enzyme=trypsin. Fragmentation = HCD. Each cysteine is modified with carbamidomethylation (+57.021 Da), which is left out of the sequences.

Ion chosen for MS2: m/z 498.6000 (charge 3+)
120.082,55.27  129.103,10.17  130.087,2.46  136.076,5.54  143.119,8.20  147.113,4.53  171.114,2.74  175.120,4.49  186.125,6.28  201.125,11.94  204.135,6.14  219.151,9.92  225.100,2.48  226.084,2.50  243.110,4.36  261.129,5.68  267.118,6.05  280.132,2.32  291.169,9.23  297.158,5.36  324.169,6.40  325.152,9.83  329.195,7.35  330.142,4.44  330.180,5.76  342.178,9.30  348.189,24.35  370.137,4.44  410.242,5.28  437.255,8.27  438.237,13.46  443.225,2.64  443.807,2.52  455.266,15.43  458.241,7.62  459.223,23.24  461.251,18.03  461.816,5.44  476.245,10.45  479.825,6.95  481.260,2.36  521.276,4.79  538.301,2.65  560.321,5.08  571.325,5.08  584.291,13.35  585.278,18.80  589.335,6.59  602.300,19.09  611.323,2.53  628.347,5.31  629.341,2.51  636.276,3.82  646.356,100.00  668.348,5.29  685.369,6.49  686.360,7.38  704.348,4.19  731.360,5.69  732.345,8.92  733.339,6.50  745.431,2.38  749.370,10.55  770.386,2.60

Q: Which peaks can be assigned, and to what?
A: y1 +K (147.113), y2 +G (204.135), y3 +S (291.169), y4 +G (348.189), y5 +Q (476.245), y6 +L (589.335), y7 +G (646.356), y8 +V (745.431), b2 +QN (243.110), b3 +V (342.178), b4 +I (455.266), b5 +M(ox) (602.300), b6 +F (749.370), y1-H2O (129.103), y1-NH3 (130.087), y2-H2O (186.125), y4-H2O (330.180), y5-H2O (458.241), y5-NH3 (459.223), y6-H2O (571.325), y7-H2O (628.347), b2-H2O (225.100), b2-NH3 (226.084), b3-H2O (324.169), b3-NH3 (325.152), b4-H2O (437.255), b4-NH3 (438.237), b5-CH4SO (538.301), b5-H2O (584.291), b5-NH3 (585.278), b6-CH4SO (685.369), b6-H2O (731.360), b6-NH3 (732.345), int. GL-CO (143.119), int. GL (171.114), int. IM(ox) (261.129), int. QGSG (330.142), F immonium (120.082)

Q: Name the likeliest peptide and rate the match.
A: QNVIM(ox)FVGLQGSGK
Match probability: 0.99
Next best: none found

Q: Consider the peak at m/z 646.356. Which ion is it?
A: The peak at m/z 646.356 is y7: the last 7 residues (GLQGSGK), charge 1+.

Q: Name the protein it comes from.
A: Signal recognition particle subunit SRP54 (SRP54, P61011), residues 101 to 114.

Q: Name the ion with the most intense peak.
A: You are looking at y7 at m/z 646.356, which corresponds to the last 7 residues (GLQGSGK), charge 1+.